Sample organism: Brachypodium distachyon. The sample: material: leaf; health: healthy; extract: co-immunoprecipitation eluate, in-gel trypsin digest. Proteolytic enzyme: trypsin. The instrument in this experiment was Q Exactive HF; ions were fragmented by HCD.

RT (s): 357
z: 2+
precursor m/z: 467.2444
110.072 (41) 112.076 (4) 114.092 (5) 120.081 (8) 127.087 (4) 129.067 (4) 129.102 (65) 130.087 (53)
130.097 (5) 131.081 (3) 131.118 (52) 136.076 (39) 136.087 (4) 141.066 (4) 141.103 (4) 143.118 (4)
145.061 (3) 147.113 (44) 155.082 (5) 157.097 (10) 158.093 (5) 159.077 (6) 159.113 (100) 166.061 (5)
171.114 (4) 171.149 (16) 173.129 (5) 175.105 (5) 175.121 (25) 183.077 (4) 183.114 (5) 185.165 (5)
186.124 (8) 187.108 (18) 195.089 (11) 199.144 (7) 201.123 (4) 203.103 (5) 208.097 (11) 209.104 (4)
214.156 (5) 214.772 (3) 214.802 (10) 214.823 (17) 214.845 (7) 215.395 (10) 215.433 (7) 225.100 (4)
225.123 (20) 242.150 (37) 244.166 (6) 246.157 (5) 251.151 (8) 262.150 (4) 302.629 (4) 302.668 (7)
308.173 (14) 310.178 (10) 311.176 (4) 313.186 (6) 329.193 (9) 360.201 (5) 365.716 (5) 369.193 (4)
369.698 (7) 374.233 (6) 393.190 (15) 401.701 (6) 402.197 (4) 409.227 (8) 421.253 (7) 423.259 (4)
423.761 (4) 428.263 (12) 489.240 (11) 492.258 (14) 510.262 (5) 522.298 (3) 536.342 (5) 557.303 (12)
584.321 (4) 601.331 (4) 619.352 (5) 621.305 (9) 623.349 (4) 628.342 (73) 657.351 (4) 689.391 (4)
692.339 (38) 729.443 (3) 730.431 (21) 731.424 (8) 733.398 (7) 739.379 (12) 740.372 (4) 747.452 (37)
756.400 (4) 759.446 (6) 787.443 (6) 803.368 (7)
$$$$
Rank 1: LQAEVAM(ox)R (0.99)
Chemical formula: C38H68N12O13S | Precursor error: -0.8 ppm | Explained intensity: 25% | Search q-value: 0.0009 | Protein: Phosphoribulokinase/uridine kinase domain-containing protein (LOC100840924, I1HQF4) | Residues: 356-363 | Organism: Brachypodium distachyon | Observed mass: 932.474 Da | Order not fixed by the main ion series: L1-Q2, A6-M7
Assigned peaks: 628.342 is y6-CH4SO, 692.339 is y6, 242.150 is b2, 175.121 is y1, 225.123 is b2-NH3, 393.190 is y3, 492.258 is y4, 428.263 is y4-CH4SO, 557.303 is y5-CH4SO, 329.193 is y3-CH4SO, 621.305 is y5, 803.368 is y7-NH3, 401.701 is y7-H2O++, 313.186 is b3, 214.156 is a2, 158.093 is y1-NH3, 756.400 is y7-CH4SO, 402.197 is y7-NH3++